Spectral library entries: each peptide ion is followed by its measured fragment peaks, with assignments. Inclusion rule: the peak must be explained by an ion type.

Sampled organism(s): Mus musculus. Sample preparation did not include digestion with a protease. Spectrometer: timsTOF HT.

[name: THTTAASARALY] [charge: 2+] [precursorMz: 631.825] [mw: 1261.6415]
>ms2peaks
239.114[1296] "b2"
340.163[2512] "b3"
423.197[343] "b4-H2O"
512.245[758] "b5"
541.291[777] "b11++"
572.297[1286] "y11-H2O++"
581.306[343] "y11++"
622.826[7779] "prec-H2O++"
623.313[1657] "prec-NH3++"
680.375[3012] "y6"
751.412[2846] "y7"
822.447[3163] "y8"
923.496[4650] "y9"
1006.533[729] "y10-H2O"
1024.547[10000] "y10"
Certainty: highly likely, 90%

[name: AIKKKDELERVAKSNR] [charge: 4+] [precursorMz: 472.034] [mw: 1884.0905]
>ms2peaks
333.722[328] "b6-H2O++"
376.197[677] "y3"
401.227[421] "y10+++"
407.251[283] "b7++"
415.756[414] "y7++"
454.276[739] "y15++++"
454.523[384] "y15++++ M+1"
467.530[2239] "prec-H2O++++"
480.276[763] "y8++"
482.274[392] "y12+++"
500.325[579] "internal KKKD"
519.302[453] "b9-H2O++"
524.967[2268] "y13+++"
532.992[363] "b14+++"
536.820[2739] "y9++"
567.669[10000] "y14+++"
575.328[384] "y5"
592.330[688] "y10-H2O++"
592.822[387] "y10-NH3++"
601.339[2693] "y10++"
605.360[1577] "y15+++"
650.352[302] "y11-NH3++"
658.853[2734] "y11++"
674.397[293] "y6"
714.385[331] "y12-NH3++"
714.881[392] "y12-NH3++ M+1"
722.902[3823] "y12++"
777.933[371] "y13-H2O++"
778.421[291] "y13-NH3++"
786.951[1246] "y13++"
Certainty: almost certain, 99%

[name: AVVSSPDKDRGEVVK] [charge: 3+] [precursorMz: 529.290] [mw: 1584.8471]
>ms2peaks
465.772[299] "y8++"
562.804[283] "y10-H2O++"
571.810[2446] "y10++"
615.332[2991] "y11++"
621.308[455] "b12++"
650.340[402] "y12-NH3++"
658.845[8652] "y12++"
687.414[249] "y6"
699.858[455] "y13-NH3++"
708.380[10000] "y13++"
930.532[382] "y8"
1142.622[367] "y10"
Certainty: almost certain, 99%

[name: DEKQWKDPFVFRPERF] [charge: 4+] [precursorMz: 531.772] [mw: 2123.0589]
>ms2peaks
217.082[684] "a2"
322.186[732] "y2"
373.175[1733] "b3"
398.889[925] "y9+++"
399.203[934] "b6-H2O++"
457.207[958] "b7-NH3++"
465.722[1300] "b7++"
470.757[693] "y14++++"
475.771[674] "y7++"
501.233[1102] "b4"
549.297[2451] "y8++"
589.306[717] "y9-NH3++"
597.827[10000] "y9++"
627.339[929] "y14+++"
655.338[1122] "y10++"
670.287[684] "b5-NH3"
687.312[708] "b5"
687.352[650] "y5-NH3"
815.409[607] "b6"
Certainty: almost certain, 99%

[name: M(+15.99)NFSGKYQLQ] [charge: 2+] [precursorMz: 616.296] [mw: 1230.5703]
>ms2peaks
262.087[938] "b2"
388.221[731] "y3"
409.152[4531] "b3"
476.748[693] "y8-H2O++"
478.206[706] "b8-NH3++"
485.751[676] "y8++"
486.712[632] "b8++"
496.191[985] "b4"
533.306[693] "internal KYQL"
534.269[723] "y9-NH3++"
534.743[615] "b9-NH3++"
542.775[839] "y9++"
543.253[706] "b9++"
551.285[1183] "y4"
584.294[2539] "prec-CH4SO++"
607.781[4617] "prec-NH3++"
736.400[5894] "y6"
780.364[899] "b7-CH4SO"
823.432[10000] "y7"
826.357[886] "b7-H2O"
844.367[994] "b7"
970.501[4114] "y8"
972.425[3899] "b8"
Certainty: almost certain, 99%